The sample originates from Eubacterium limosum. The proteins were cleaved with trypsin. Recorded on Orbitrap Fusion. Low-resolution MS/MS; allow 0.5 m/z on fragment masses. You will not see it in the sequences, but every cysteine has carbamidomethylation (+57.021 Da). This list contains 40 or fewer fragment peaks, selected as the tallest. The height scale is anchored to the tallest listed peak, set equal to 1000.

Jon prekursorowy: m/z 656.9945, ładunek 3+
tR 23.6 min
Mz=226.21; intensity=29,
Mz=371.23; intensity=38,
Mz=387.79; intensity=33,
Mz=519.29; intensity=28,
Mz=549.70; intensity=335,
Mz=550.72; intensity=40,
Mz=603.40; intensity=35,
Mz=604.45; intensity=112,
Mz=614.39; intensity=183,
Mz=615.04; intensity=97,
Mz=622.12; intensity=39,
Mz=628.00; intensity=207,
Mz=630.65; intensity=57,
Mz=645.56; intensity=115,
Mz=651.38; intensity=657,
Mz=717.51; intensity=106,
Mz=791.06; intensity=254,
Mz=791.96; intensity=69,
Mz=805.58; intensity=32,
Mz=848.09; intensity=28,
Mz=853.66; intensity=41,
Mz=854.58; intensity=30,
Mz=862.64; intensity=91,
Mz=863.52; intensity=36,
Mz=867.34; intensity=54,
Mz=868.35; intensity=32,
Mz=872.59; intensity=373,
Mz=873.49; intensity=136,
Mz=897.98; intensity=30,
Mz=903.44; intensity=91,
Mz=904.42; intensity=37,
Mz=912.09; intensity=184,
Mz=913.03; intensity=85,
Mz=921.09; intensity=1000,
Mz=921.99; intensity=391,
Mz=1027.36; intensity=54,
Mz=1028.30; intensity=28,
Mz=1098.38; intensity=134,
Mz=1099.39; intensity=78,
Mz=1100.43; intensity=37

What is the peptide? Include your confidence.
KPYFEVSSQEERENVK (very strong)

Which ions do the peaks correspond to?
m/z 226.21: b2
m/z 371.23: b3-H2O
m/z 387.79: y6(2+)
m/z 519.29: b4-NH3
m/z 603.40: y10(2+)
m/z 614.39: y15(3+)
m/z 645.56: y5
m/z 651.38: precursor-H2O(3+)
m/z 717.51: y12(2+)
m/z 791.06: y13(2+)
m/z 805.58: b13(2+)
m/z 862.64: b14(2+)
m/z 872.59: y14(2+)
m/z 903.44: y7
m/z 904.42: y7 13C
m/z 912.09: b15(2+) or y15-H2O(2+)
m/z 921.09: y15(2+)